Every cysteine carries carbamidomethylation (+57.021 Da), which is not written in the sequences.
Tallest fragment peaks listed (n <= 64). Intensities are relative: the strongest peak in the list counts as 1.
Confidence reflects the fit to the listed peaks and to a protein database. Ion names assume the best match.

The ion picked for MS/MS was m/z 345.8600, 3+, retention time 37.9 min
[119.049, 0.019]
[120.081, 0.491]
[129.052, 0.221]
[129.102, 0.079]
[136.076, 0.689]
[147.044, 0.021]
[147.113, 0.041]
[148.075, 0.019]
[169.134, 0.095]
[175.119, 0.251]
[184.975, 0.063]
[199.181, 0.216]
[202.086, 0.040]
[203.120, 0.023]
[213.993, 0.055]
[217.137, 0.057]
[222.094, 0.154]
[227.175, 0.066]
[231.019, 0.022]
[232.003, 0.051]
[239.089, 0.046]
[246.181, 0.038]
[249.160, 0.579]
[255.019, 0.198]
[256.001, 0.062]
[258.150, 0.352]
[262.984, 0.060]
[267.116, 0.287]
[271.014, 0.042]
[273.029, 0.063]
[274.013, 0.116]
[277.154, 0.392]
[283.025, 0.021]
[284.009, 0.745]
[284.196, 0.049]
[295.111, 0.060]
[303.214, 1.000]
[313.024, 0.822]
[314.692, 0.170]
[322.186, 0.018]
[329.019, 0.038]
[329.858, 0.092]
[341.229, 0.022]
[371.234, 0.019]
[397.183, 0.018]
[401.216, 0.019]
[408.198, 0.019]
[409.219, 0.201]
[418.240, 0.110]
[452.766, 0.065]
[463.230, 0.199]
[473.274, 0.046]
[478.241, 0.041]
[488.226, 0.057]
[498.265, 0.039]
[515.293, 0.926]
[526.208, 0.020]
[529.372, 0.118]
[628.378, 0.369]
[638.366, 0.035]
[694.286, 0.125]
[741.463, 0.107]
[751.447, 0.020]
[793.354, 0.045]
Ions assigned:
136.076 → immonium Y
175.119 → y1
199.181 → LL-CO internal
227.175 → LL internal
249.160 → YL-CO internal
258.150 → y4^2
267.116 → a2
277.154 → YL internal
295.111 → b2
303.214 → y2
314.692 → y5^2
371.234 → y6^2
401.216 → y3-NH3
408.198 → b3
418.240 → y3
452.766 → y7^2
498.265 → y4-NH3
515.293 → y4
628.378 → y5
741.463 → y6
Candidates:
1) MYLLPDKR | 80%
2) MYLLPDRK | 5%
The fragments do not clearly separate these candidates.

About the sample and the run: Biological source: Homo sapiens. Protease: trypsin. Acquired with HCD fragmentation.